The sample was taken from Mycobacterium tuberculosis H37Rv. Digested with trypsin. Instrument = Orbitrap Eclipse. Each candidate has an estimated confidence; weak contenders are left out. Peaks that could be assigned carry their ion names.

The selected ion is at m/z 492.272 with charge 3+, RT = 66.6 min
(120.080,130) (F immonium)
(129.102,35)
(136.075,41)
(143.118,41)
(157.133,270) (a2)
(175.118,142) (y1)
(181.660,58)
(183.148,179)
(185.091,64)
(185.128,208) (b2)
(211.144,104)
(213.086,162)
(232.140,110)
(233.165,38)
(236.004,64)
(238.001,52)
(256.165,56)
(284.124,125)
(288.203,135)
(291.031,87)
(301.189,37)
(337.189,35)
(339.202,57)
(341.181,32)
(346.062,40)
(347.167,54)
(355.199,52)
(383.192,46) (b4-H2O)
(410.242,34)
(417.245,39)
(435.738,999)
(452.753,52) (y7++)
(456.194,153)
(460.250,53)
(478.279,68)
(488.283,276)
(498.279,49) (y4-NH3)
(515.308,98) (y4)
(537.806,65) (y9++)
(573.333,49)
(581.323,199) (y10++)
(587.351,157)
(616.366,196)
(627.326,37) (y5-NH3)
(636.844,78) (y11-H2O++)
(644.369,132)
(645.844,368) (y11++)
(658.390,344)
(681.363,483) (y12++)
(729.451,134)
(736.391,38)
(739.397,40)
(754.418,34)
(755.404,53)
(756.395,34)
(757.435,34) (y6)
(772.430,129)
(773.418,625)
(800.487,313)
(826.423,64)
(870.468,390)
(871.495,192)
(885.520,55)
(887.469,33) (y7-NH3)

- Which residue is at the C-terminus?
  Arginine, written R.

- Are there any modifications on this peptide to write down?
  No, none.

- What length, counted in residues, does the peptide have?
  A total of 13 residues.

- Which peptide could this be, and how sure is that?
  * IAESGIFIEPSRR - 0.99
Probably co-isolated: IPDAVAELR/2 at m/z 492.28, with 211.144 [b2], 288.203 [y2], 417.245 [y3], 488.283 [y4], 587.351 [y5], 658.390 [y6], 773.418 [y7], 870.468 [y8]